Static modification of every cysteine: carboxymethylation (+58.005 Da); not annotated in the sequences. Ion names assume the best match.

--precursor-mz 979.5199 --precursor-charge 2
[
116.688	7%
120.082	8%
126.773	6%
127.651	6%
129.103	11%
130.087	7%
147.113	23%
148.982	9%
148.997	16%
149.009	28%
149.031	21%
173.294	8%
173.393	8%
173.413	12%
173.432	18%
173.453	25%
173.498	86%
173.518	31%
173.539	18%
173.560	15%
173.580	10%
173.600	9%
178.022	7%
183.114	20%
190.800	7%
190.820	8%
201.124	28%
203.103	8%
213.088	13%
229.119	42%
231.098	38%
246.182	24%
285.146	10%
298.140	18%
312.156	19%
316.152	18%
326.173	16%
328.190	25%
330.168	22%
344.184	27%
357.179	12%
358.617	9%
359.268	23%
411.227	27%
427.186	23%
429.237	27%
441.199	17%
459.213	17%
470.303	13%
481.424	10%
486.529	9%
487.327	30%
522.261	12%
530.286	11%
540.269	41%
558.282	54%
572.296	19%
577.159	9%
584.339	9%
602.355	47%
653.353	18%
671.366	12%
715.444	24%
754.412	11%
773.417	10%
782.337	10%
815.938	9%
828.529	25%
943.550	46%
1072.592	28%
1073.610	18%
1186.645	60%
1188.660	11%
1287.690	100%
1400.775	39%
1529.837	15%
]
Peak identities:
1287.69 → y11
1186.65 → y10
558.28 → b5
602.36 → y5
943.55 → y8
229.12 → b2
540.27 → b5-H2O
1400.78 → y12
231.10 → TE internal
487.33 → y4
1072.59 → y9
201.12 → a2
344.18 → TEL internal
429.24 → b4
411.23 → b4-H2O
828.53 → y7
328.19 → b3
715.44 → y6
246.18 → y2
147.11 → y1
359.27 → y3
330.17 → VTE internal
312.16 → VTE-H2O internal
316.15 → DVT internal
298.14 → DVT-H2O internal
653.35 → b6-H2O
326.17 → TEL-H2O internal
1529.84 → y13
470.30 → y4-NH3
213.09 → TE-H2O internal
671.37 → b6
357.18 → LDQ internal
129.10 → y1-H2O
754.41 → b7-H2O
530.29 → a5
815.94 → y14++
584.34 → y5-H2O
203.10 → TE-CO internal
130.09 → y1-NH3
Candidate: LDVTELTNEDLLDQLVK
Confidence in the match: very strong, 99%
Modified residues: none
Elemental formula: C85H144N20O32
Mass error: -0.2 ppm
Intensity explained: 64%
Bond coverage: 15 of 16
Organism: Homo sapiens
Peptide ends: one end was not made by the enzyme
Residues whose order the peaks leave open: L1-D2

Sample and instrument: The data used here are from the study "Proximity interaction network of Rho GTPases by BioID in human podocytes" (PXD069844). The analysed material came from Homo sapiens. Sample conditions: material: immortalized podocytes, streptavidin pulldown; treatment: BioID bait Rac1; genotype: wild type. Proteins were digested with trypsin. MS instrument: Orbitrap Fusion.